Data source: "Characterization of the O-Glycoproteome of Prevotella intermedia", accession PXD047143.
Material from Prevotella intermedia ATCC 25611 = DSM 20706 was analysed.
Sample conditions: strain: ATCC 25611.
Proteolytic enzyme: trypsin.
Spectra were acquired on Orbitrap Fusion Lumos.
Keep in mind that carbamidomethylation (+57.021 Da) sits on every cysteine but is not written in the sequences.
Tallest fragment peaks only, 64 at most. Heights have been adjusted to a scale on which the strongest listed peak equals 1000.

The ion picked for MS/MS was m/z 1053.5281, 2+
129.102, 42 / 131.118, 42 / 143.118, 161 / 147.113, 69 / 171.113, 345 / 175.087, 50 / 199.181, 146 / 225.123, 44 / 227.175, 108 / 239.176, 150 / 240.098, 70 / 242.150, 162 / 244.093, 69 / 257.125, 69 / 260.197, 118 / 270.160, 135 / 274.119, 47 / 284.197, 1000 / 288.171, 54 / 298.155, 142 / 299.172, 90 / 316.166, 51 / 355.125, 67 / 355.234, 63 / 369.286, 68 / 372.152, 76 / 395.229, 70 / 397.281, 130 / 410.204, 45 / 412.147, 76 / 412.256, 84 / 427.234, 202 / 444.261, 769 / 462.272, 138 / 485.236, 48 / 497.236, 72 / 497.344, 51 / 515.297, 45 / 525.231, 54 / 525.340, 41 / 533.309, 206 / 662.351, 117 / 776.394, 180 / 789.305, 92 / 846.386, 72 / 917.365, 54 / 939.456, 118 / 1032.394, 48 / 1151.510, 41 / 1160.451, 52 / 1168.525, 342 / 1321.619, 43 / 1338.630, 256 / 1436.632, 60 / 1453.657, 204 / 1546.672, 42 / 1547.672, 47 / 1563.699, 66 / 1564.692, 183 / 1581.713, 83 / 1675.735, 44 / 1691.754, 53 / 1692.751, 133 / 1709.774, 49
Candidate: GILLQQDGIDNYNEAW(ox)LK
How sure: 0.90
Also possible: -
Molecular formula: C94H144N24O31
Calculated monoisotopic mass: 2105.0429 Da
Precursor mass error: -0.6 ppm
Explained intensity: 77%
Backbone bonds with an ion: 14 of 17
Peak labels: b3 284.197; y3-18 444.261; b2 171.113; y9 1168.525; y11 1338.630; y4 533.309; y12 1453.657; y13-17 1564.692; y6 776.394; internal LQ 242.150; a2 143.118; internal IL-28 199.181; y3 462.272; y14-17 1692.751; b4 397.281; y2 260.197; y7 939.456; y5 662.351; internal IL 227.175; y13 1581.713; internal QQD 372.152; y14-18^2+ 846.386; internal QQ 257.125; y1 147.113; internal QD 244.093; a4 369.286; y13-18 1563.699; internal LLQ 355.234; y12-17 1436.632; internal W(ox)L-28 288.171; y14-18 1691.754; internal W(ox)L 316.166; a5 497.344; y14 1709.774; internal LQQD 485.236; internal AW(ox) 274.119; y4-18 515.297; y1-18 129.102; b5 525.340; y9-17 1151.510